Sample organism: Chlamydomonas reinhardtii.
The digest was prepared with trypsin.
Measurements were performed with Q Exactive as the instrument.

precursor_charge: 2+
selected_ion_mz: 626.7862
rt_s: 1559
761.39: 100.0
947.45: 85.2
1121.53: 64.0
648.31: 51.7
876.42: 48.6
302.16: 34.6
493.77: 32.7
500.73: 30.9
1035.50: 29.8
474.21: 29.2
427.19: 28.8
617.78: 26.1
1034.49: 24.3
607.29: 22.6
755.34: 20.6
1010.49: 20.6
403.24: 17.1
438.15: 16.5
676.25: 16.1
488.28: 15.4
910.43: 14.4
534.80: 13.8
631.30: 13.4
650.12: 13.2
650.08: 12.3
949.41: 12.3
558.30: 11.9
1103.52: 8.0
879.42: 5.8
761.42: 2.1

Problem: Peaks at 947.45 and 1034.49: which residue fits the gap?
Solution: The peaks are 87.04 apart, matching serine (S) with residue mass 87.03.

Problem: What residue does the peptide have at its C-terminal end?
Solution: Arginine, R.

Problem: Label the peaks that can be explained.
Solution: 488.28 = y4, 648.31 = y5 +C[Carbamidomethyl], 761.39 = y6 +L, 876.42 = y7 +D, 947.45 = y8 +A, 1034.49 = y9 +S, 1121.53 = y10 +S, 631.30 = y5-NH3, 1103.52 = y10-H2O, 617.78 = precursor-H2O++, 1035.50 = y9 M+1

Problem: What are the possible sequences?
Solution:
1. MSSADLC[Carbamidomethyl]EIAR (99%)